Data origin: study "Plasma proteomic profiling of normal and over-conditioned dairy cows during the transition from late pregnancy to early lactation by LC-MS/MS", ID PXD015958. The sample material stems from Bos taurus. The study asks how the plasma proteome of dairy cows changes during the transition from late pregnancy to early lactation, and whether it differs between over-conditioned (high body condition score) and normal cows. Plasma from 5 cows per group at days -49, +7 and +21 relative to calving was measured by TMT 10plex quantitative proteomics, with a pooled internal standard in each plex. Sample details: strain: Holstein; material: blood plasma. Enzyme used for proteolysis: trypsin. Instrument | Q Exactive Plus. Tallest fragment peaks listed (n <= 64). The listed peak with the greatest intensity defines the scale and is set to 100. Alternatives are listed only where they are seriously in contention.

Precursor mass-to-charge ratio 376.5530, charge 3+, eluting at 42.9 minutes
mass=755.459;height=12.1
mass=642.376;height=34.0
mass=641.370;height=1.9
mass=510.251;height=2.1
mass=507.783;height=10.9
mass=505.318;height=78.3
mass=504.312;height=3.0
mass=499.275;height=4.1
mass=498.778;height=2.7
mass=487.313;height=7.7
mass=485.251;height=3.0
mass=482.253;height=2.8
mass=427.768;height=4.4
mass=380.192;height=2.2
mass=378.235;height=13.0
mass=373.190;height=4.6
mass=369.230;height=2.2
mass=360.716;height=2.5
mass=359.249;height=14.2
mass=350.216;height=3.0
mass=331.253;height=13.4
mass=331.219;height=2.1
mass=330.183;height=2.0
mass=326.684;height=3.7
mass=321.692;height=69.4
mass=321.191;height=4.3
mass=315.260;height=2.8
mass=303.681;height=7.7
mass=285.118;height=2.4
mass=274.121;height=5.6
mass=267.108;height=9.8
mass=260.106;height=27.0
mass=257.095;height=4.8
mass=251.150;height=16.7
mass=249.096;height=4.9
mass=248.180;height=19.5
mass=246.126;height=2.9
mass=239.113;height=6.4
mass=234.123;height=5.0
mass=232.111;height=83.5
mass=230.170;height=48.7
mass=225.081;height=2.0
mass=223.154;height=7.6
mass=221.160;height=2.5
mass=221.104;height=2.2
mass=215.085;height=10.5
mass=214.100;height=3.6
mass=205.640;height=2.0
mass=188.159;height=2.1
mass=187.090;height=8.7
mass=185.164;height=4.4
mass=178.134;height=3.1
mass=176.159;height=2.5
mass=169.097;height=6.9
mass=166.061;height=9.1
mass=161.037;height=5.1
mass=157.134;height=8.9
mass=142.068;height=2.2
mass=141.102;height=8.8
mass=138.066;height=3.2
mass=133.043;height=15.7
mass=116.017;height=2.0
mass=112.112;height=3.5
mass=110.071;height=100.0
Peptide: LC(cam)VLHEK(tmt)
Reliability: near certain
Could also be: -
Formula: C47[13C]4H87N12[15N]O13S
Calculated mass: 1126.6372 Da
Error: +0.0 ppm
Bond coverage: 5 of 6
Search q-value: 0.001
Stretches of unproven order: E6-K7
Fragment assignments:
mass=755.459;height=12.1 = y(4)
mass=642.376;height=34.0 = y(3)
mass=641.370;height=1.9 = ?
mass=510.251;height=2.1 = internal C(cam)VLH
mass=507.783;height=10.9 = y(6)^2
mass=505.318;height=78.3 = y(2)
mass=504.312;height=3.0 = ?
mass=499.275;height=4.1 = y(6)-NH3^2
mass=498.778;height=2.7 = y(6)-H2O^2
mass=487.313;height=7.7 = ?
mass=485.251;height=3.0 = ?
mass=482.253;height=2.8 = ?
mass=427.768;height=4.4 = y(5)^2
mass=380.192;height=2.2 = internal LHE
mass=378.235;height=13.0 = y(4)^2
mass=373.190;height=4.6 = b(3)
mass=369.230;height=2.2 = y(4)-H2O^2
mass=360.716;height=2.5 = ?
mass=359.249;height=14.2 = y(1)-NH3
mass=350.216;height=3.0 = internal VLH
mass=331.253;height=13.4 = ?
mass=331.219;height=2.1 = ?
mass=330.183;height=2.0 = ?
mass=326.684;height=3.7 = ?
mass=321.692;height=69.4 = y(3)^2
mass=321.191;height=4.3 = ?
mass=315.260;height=2.8 = ?
mass=303.681;height=7.7 = ?
mass=285.118;height=2.4 = ?
mass=274.121;height=5.6 = b(2)
mass=267.108;height=9.8 = internal HE
mass=260.106;height=27.0 = internal C(cam)V
mass=257.095;height=4.8 = ?
mass=251.150;height=16.7 = internal LH
mass=249.096;height=4.9 = internal HE-H2O
mass=248.180;height=19.5 = ?
mass=246.126;height=2.9 = a(2)
mass=239.113;height=6.4 = internal HE-CO
mass=234.123;height=5.0 = ?
mass=232.111;height=83.5 = internal C(cam)V-CO
mass=230.170;height=48.7 = tag ion
mass=225.081;height=2.0 = ?
mass=223.154;height=7.6 = internal LH-CO
mass=221.160;height=2.5 = ?
mass=221.104;height=2.2 = ?
mass=215.085;height=10.5 = ?
mass=214.100;height=3.6 = ?
mass=205.640;height=2.0 = ?
mass=188.159;height=2.1 = ?
mass=187.090;height=8.7 = ?
mass=185.164;height=4.4 = ?
mass=178.134;height=3.1 = ?
mass=176.159;height=2.5 = ?
mass=169.097;height=6.9 = ?
mass=166.061;height=9.1 = ?
mass=161.037;height=5.1 = ?
mass=157.134;height=8.9 = ?
mass=142.068;height=2.2 = ?
mass=141.102;height=8.8 = ?
mass=138.066;height=3.2 = ?
mass=133.043;height=15.7 = immonium C(cam)
mass=116.017;height=2.0 = ?
mass=112.112;height=3.5 = ?
mass=110.071;height=100.0 = immonium H